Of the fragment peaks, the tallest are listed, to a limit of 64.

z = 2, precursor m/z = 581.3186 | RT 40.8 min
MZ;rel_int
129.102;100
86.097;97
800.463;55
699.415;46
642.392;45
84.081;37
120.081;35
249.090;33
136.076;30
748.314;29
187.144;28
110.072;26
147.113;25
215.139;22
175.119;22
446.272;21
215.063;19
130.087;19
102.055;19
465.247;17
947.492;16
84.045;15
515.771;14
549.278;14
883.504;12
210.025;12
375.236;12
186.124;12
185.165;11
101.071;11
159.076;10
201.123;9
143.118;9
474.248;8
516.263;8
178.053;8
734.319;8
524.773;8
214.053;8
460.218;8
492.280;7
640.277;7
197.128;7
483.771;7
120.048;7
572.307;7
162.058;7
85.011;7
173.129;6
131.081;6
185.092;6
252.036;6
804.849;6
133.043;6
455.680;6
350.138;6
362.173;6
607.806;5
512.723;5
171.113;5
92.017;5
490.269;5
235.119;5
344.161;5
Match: ITM[Oxidation]TGPVASRL
Confidence in the match: firm, 99%
Chemical formula: C49H88N14O16S
Calculated mass: 1160.6223 Da
Cleavages seen: 8 of 10
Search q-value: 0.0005
From protein: RRM domain-containing protein (Esi_0370_0009, D8LLT1)
Residues: 261-271
Order not fixed by the main ion series: P6-V7, S9-R10
Assignments:
86.097 → immonium L/I
187.144 → a2
197.128 → b2-18
215.139 → b2
344.161 → b3-18
350.138 → internal TM[Oxidation]T
362.173 → b3
375.236 → y3
446.272 → y4
465.247 → y9-18^2
474.248 → y9^2
515.771 → b10^2
516.263 → y10-17^2
524.773 → y10^2
572.307 → precursor-18^2
642.392 → y6
699.415 → y7
800.463 → y8
883.504 → y9-64
947.492 → y9

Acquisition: Taxon: Ectocarpus siliculosus. The sample was digested using trypsin. Instrument: Q Exactive HF-X, HCD.